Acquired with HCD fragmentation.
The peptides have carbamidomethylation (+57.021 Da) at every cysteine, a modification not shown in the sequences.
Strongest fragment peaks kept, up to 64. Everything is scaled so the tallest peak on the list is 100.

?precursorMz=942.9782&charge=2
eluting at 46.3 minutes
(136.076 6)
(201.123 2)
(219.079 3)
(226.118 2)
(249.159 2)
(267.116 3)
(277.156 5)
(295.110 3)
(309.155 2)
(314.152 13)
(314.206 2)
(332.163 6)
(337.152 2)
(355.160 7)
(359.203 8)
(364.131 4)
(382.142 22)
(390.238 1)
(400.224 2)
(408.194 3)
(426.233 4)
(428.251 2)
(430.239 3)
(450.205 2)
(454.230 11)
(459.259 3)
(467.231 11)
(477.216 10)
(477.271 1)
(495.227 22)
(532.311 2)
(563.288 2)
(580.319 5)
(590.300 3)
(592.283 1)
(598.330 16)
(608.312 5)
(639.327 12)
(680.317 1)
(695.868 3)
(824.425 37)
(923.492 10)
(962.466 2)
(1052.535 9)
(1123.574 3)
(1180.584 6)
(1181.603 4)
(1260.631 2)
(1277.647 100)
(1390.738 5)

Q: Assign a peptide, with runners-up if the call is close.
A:
  ISMYLPGAEVPEPAAPSR: 99%

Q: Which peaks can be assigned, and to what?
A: 136.076 -> Imm-Y, 201.123 -> b2, 219.079 -> internal SM, 226.118 -> internal PGA, 249.159 -> internal YL-CO, 267.116 -> internal MY-CO, 277.156 -> internal YL, 295.110 -> internal MY, 314.152 -> b3-H2O, 332.163 -> b3, 355.160 -> internal PGAE, 359.203 -> y3, 364.131 -> internal SMY-H2O, 382.142 -> internal SMY, 408.194 -> internal MYL, 430.239 -> y4, 454.230 -> internal PGAEV, 467.231 -> a4, 477.216 -> b4-H2O, 495.227 -> b4, 580.319 -> y6-H2O, 590.300 -> b5-H2O, 598.330 -> y6, 608.312 -> b5, 639.327 -> y13^2, 695.868 -> y14^2, 824.425 -> y8, 923.492 -> y9, 962.466 -> b9, 1052.535 -> y10, 1123.574 -> y11, 1180.584 -> y12, 1260.631 -> y13-NH3, 1277.647 -> y13, 1390.738 -> y14

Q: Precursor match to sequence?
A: Calculated m/z: 942.9798; error: -1.7 ppm.

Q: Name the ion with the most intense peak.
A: That peak, m/z 1277.647, is y13: the last 13 residues (PGAEVPEPAAPSR), charge 1+.

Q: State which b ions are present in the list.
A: b2, b3, b4, b5 and b9.

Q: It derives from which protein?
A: Transcription factor SOX-2 (SOX2, P48431), residues 274 to 291.